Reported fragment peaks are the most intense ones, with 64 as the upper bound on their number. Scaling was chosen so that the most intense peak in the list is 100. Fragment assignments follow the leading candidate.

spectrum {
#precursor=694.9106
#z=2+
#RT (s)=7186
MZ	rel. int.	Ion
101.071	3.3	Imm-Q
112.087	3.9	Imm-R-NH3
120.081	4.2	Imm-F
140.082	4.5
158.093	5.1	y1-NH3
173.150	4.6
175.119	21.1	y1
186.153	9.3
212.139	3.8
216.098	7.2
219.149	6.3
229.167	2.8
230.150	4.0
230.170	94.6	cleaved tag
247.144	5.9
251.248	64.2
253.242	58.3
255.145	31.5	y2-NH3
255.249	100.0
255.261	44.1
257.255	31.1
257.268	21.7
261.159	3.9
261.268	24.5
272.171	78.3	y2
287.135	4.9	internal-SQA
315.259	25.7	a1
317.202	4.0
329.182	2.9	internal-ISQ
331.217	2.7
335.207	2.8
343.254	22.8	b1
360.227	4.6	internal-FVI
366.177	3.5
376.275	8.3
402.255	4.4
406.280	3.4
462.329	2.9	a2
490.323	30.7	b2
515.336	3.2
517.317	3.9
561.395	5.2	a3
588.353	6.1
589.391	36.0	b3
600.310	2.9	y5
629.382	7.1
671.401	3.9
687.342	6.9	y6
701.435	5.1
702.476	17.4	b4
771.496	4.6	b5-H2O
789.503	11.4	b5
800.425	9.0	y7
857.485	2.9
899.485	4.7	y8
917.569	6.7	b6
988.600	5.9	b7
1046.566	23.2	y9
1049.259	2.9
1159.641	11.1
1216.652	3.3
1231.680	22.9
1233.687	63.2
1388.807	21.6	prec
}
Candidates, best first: {"[TMT6plex]-IFVISQAEPR": "99%"}
Modifications: a TMT 6/10/11-plex tag on the N-terminus
Precursor error: +2.9 ppm
Matched intensity: 47%
Bond coverage: 9 of 9
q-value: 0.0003
Protein match: Aspartate--tRNA ligase, cytoplasmic (A0A3Q2CH56)
Protein's organism: Cyprinodon variegatus
Stretches of unproven order: none

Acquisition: Sampled organism(s): Cyprinodon variegatus. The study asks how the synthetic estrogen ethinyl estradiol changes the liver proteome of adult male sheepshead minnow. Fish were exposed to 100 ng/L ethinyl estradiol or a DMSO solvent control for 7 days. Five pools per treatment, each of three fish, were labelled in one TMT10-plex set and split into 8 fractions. Conditions of this sample: run type: fraction series; material: liver; sex: male; TMT mix: 5 ethinyl estradiol 100 ng/L pools and 5 solvent control (DMSO) pools; time: 7 days exposure. Digested with trypsin. MS used: LTQ Orbitrap Elite.